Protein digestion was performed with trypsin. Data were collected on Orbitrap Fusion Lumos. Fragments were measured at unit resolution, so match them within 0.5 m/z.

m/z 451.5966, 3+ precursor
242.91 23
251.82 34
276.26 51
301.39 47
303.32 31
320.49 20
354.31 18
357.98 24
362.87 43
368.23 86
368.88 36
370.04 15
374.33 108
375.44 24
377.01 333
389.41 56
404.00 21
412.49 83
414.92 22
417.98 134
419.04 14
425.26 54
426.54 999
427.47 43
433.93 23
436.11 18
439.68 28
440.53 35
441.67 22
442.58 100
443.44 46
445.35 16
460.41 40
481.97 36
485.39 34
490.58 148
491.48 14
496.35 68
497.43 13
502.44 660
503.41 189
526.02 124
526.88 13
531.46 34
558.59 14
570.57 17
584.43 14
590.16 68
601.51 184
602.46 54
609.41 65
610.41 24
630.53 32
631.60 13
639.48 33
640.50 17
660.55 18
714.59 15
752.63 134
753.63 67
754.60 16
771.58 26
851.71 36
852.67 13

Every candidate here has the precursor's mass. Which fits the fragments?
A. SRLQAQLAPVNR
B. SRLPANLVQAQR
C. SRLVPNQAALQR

B, peptide SRLPANLVQAQR.

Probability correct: 0.99
Labelled peaks: 426.54 b8++, 502.44 y4+, 377.01 b7++, 503.41 y4+ M+1, 601.51 y5+, 490.58 b9++, 752.63 b7+, 526.02 b10++, 374.33 y3+, 590.16 b11++, 753.63 b7+ M+1, 602.46 y5+ M+1, 851.71 b8+, 485.39 y4-NH3+, 639.48 b6+, 303.32 y2+, 357.98 y6++, 375.44 y3+ M+1, 414.92 y7++, 320.49 b6++, 640.50 b6+ M+1, 852.67 b8+ M+1